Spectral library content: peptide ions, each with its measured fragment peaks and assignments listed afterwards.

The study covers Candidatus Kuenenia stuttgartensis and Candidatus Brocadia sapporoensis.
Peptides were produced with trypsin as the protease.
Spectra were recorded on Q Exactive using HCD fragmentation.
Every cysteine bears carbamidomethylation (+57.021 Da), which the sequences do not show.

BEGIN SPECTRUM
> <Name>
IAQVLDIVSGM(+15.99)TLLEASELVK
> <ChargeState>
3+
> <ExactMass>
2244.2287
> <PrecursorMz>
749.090
#m/z,intensity,Ion
157.134,24,a2
159.092,50,
171.113,14,
173.093,13,
173.129,16,
175.120,25,
183.114,21,
183.150,11,
185.129,31,b2
185.166,22,
187.145,23,
197.129,28,
199.182,19,
200.104,24,
200.141,18,
201.124,49,
213.160,23,
215.140,58,
217.082,16,
225.124,13,
226.120,12,
227.176,14,
228.135,24,
229.119,45,
243.135,35,
244.166,13,
246.183,24,y2
258.145,14,
258.182,27,
292.097,15,SGM(+15.99) internal
299.174,25,AQV internal
313.188,87,b3
328.190,30,VLD internal
330.168,19,SEL internal
333.190,33,
336.157,12,
342.204,22,LDI internal
359.266,24,y3
372.178,12,
375.134,19,
401.204,18,LEAS internal
412.259,39,b4
441.275,15,VLDI internal
486.276,14,
488.315,11,y4
512.239,11,
525.343,15,b5
527.285,14,
530.245,16,
561.302,14,
575.344,31,y5
640.369,39,b6
643.335,16,
646.380,39,y6
660.376,20,
739.435,12,
753.453,23,b7
757.407,13,y7-H2O
775.416,97,y7
852.519,11,b8
888.504,100,y8
1001.599,18,y9
1028.509,15,
1102.641,13,y10
END SPECTRUM
P(correct): 0.99